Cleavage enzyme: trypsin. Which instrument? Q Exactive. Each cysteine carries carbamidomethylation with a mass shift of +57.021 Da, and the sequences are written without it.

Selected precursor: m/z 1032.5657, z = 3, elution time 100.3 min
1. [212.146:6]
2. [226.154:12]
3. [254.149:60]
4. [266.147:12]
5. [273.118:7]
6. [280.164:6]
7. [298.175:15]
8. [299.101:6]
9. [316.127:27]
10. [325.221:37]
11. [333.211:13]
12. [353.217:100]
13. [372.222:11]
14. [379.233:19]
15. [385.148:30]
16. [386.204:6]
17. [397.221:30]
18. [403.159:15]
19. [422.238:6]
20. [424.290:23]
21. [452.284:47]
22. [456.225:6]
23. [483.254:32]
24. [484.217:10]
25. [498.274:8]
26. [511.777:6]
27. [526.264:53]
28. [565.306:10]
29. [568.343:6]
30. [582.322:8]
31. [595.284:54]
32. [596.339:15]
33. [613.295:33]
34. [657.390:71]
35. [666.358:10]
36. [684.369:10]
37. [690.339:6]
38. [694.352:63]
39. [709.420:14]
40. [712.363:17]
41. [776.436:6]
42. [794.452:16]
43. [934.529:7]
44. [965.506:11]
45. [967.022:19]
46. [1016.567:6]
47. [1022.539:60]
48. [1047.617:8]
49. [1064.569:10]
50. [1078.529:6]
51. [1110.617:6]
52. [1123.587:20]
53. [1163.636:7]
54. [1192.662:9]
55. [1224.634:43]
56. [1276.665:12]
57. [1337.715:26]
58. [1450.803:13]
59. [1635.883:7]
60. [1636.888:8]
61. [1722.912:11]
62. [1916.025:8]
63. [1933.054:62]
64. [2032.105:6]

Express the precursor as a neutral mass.
First m/z − 1.00728, then × 3: 3094.675 Da.

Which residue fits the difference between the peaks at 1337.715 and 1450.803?
Observed 113.088, residue mass 113.084, matched to leucine or isoleucine (L/I).

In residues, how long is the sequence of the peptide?
Number of residues: 29.

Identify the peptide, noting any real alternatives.
PIWESVPGVVVPLSGQLITTPMHPNISVK
Confidence in the match: 0.99

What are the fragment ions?
353.22 -> internal-VPGV; 657.39 -> y6; 694.35 -> b6-H2O; 1933.05 -> y18; 1022.54 -> y9; 254.15 -> internal-VPG; 595.28 -> b5-H2O; 526.26 -> b4; 452.28 -> internal-PGVVV; 1224.63 -> y11; 613.30 -> b5; 483.25 -> internal-PLSGQ; 397.22 -> b3; 385.15 -> internal-WES-H2O; 316.13 -> internal-WE; 1337.72 -> y12; 1123.59 -> y10; 967.02 -> y18²⁺; 712.36 -> b6; 794.45 -> y7; 298.18 -> internal-PLS; 596.34 -> internal-PLSGQL; 403.16 -> internal-WES; 1450.80 -> y13; 333.21 -> y3; 965.51 -> b9; 1722.91 -> y16; 684.37 -> a6; 1064.57 -> b10; 1192.66 -> y23²⁺; 1636.89 -> y15+i; 1916.03 -> y18-NH3; 1635.88 -> y15; 1163.64 -> b11; 273.12 -> internal-SGQ; 386.20 -> internal-LSGQ; 511.78 -> y9²⁺; 776.44 -> y7-H2O; 1016.57 -> y19²⁺; 280.16 -> internal-PLS-H2O; 690.34 -> internal-PMHPNI; 2032.11 -> y19

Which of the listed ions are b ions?
b3, b4, b5, b6, b9, b10 and b11.